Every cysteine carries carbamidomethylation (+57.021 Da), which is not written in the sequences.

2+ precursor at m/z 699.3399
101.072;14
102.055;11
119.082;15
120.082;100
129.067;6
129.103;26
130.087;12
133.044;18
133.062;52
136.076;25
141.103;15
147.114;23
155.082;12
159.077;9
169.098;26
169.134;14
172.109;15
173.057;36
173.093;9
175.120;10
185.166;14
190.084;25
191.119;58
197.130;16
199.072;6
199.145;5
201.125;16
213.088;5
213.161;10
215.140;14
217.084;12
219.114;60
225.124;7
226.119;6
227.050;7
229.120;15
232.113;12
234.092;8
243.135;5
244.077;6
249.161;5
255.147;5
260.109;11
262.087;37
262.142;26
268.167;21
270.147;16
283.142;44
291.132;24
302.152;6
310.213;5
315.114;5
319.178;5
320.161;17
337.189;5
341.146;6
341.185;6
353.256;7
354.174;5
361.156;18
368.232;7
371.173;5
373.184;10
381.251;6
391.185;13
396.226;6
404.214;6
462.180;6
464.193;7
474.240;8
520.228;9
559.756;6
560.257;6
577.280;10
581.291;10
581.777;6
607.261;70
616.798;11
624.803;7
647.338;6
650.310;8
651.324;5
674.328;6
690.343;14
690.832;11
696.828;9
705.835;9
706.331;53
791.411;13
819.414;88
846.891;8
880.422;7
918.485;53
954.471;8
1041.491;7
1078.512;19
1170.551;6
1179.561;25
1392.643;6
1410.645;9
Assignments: y1 +K 147.114; y2 +D 262.142; y3 +E 391.185; y4 +E 520.228; y5 +S 607.261; y6 +V 706.331; y7 +L 819.414; y8 +V 918.485; y9 +C 1078.512; y10 +T 1179.561; b2 +FA 219.114; b3 +T 320.161; b7 791.411; y1-H2O 129.103; y1-NH3 130.087; y10-NH3²⁺ 581.777; y11-H2O²⁺ 616.798; b3-H2O 302.152; b4-H2O 462.180; a2 191.119; p-NH3²⁺ 690.832; int(AT-H2O) 155.082; int(AT) 173.093; int(VL-CO) 185.166; int(SE-H2O) 199.072; int(VL) 213.161; int(SE) 217.084; int(CV-CO) 232.113; int(TC-CO) 234.092; int(TC-H2O) 244.077; int(CV) 260.109; int(TC) 262.087; int(TCV) 361.156; int(TCVL) 474.240; imm E 102.055; imm F 120.082; imm C(cam) 133.044
Candidate peptides:
1) FATCVLVSEEDK	almost certain
Chemical formula: C60H96N14O22S; Error: +7.7 ppm; Protein match: Fructose-1,6-bisphosphatase 1 (FBP1, P09467); Taxon: Homo sapiens; Neutral mass: 1396.665 Da

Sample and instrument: The sample was obtained from Homo sapiens. The sample: method: Q Exactive, LC-MS/MS. Fragmentation | HCD.